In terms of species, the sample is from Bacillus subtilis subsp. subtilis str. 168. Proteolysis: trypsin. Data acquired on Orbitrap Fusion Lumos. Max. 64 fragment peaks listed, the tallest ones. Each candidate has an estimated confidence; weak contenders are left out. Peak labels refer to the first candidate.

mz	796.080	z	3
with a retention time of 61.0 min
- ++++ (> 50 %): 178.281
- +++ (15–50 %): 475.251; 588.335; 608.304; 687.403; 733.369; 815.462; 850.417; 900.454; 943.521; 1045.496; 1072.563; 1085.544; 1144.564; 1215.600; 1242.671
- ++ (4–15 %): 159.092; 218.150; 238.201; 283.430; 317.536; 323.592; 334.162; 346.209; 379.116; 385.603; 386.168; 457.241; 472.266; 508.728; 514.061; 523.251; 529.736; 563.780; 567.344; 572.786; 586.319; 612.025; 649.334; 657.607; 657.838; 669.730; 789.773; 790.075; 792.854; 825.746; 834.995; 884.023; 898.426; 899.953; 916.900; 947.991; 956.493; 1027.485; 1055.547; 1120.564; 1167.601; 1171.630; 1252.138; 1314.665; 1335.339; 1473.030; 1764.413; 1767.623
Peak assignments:
- 159.09: immonium W
- 218.15: y2
- 346.21: y3
- 386.17: int. EQQ
- 457.24: y4-H2O
- 472.27: y8++
- 475.25: y4
- 523.25: b9++
- 563.78: b10-H2O++
- 572.79: b10++
- 586.32: y10++
- 588.34: y5
- 608.30: b11++
- 657.84: b12++
- 687.40: y6
- 790.08: prec-H2O+++
- 815.46: y7
- 850.42: b15++
- 899.95: b16++
- 900.45: b16++ M+1
- 943.52: y8
- 956.49: b17++
- 1027.49: b9-H2O
- 1045.50: b9
- 1055.55: y9-NH3
- 1072.56: y9
- 1120.56: b20++
- 1144.56: b10
- 1171.63: y10
- 1215.60: b11
- 1242.67: y11
- 1314.67: b12
Top candidate: KVETGNEWTVAVEQQVIEQAK (near certain, 99%)
Modifications: none | Share of listed intensity explained: 61% | Bonds covered: 12 of 20 | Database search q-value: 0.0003 | Species: Bacillus subtilis | Measured neutral mass: 2385.218 Da | Residues the ladder does not order: K1-T9